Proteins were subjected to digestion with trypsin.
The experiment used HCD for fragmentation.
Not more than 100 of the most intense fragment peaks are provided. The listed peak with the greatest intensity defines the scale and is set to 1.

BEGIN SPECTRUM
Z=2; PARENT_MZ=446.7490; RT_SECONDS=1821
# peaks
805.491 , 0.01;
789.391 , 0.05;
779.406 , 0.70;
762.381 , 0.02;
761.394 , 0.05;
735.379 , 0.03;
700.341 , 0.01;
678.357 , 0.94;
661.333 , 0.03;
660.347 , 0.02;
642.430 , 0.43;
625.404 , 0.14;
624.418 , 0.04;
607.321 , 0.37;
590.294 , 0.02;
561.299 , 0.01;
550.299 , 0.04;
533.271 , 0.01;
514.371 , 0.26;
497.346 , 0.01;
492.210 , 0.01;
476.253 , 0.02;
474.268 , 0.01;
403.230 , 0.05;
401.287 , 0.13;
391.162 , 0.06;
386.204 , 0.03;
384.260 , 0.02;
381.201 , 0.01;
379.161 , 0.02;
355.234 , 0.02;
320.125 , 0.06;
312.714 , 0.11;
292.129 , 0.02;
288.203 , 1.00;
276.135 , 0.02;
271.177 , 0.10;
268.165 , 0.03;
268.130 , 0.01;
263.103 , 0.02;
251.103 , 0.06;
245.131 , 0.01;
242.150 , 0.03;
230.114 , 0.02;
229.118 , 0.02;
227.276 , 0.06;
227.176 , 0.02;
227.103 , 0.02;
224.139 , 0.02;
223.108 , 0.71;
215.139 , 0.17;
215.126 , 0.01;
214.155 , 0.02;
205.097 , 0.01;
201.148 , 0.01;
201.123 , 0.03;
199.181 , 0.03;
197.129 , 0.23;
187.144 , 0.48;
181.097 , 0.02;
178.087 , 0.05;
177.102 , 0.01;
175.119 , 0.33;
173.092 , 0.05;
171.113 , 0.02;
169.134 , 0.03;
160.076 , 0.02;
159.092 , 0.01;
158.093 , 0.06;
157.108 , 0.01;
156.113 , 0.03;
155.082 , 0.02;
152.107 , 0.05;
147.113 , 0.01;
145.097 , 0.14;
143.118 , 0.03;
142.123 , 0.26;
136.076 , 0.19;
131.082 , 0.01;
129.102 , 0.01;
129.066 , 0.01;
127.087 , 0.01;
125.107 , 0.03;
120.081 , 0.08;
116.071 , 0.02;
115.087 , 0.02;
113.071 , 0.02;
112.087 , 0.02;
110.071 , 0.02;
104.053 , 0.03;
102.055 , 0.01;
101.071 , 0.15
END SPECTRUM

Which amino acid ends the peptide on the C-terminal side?
Arginine (R)

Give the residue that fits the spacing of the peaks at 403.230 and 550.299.
Spacing 147.069 -> phenylalanine (F), residue mass 147.068.

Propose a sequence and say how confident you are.
1. ITAGFDLR (confidence 99%)

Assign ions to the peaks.
288.203 [y2+], 678.357 [y6+], 779.406 [y7+], 187.144 [a2+], 607.321 [y5+], 175.119 [y1+], 197.129 [b2-H2O+], 215.139 [b2+], 101.071 [AG-CO internal], 145.097 [TA-CO internal], 271.177 [y2-NH3+], 120.081 [F immonium], 391.162 [AGFD internal], 158.093 [y1-NH3+], 320.125 [GFD internal], 761.394 [y7-H2O+], 173.092 [TA internal], 403.230 [y3+], 550.299 [y4+], 661.333 [y6-NH3+], 268.165 [b3-H2O+], 386.204 [y3-NH3+], 201.123 [DL-CO internal], 230.114 [TAG internal], 590.294 [y5-NH3+], 112.087 [R-NH3 immonium], 263.103 [FD internal], 155.082 [TA-H2O internal], 276.135 [AGF internal], 660.347 [y6-H2O+], 762.381 [y7-NH3+], 229.118 [DL internal], 177.102 [GF-CO internal], 129.066 [AG internal], 157.108 [y1-H2O+], 533.271 [y4-NH3+], 381.201 [y7-H2O++], 205.097 [GF internal]

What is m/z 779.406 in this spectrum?
m/z 779.406, ion y7+, the last 7 residues (TAGFDLR), charge 1+.

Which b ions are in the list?
b2.

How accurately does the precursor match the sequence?
The calculated value is m/z 446.7480, and the resulting error is +2.3 ppm.

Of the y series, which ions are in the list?
y1, y2, y3, y4, y5, y6 and y7.